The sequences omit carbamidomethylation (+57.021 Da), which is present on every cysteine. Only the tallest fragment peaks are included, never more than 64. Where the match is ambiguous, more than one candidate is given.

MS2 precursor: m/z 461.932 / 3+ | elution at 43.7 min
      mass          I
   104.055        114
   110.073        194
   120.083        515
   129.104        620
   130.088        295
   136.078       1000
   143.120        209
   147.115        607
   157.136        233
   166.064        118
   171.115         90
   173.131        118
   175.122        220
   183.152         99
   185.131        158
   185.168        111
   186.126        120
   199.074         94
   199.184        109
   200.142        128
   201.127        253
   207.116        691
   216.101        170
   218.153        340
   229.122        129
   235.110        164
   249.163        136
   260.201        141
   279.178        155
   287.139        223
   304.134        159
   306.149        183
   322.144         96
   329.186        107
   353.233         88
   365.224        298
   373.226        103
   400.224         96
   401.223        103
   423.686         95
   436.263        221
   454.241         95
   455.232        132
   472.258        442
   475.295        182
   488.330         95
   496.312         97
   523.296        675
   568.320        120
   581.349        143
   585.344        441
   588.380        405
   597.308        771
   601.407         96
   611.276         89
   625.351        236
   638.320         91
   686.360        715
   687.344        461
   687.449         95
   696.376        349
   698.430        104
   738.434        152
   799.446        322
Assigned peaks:
147.115: y1
218.153: y2
365.224: y3
436.263: y4
523.296: y5
686.360: y6
799.446: y7
400.224: y7²⁺
186.126: b2
401.223: b4
472.258: b5
585.344: b6
698.430: b7
129.104: y1-H2O
130.088: y1-NH3
200.142: y2-H2O
201.127: y2-NH3
455.232: b5-NH3
568.320: b6-NH3
373.226: a4
157.136: internal-AI-CO
185.131: internal-AI
216.101: internal-SQ
287.139: internal-SQA
304.134: internal-YSA-H2O
306.149: internal-SAF
322.144: internal-YSA
120.083: Imm-F
136.078: Imm-Y
Peptide call: GKSQAILYSAFAK (very high)
Intensity explained: 58%

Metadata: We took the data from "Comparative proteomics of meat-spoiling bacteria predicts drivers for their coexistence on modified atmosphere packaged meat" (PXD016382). Sample details: material: bacterial cells; medium: meat simulation medium; time: exponential growth phase. Protein cleavage by trypsin. Spectra were recorded on Q Exactive HF-X using HCD fragmentation.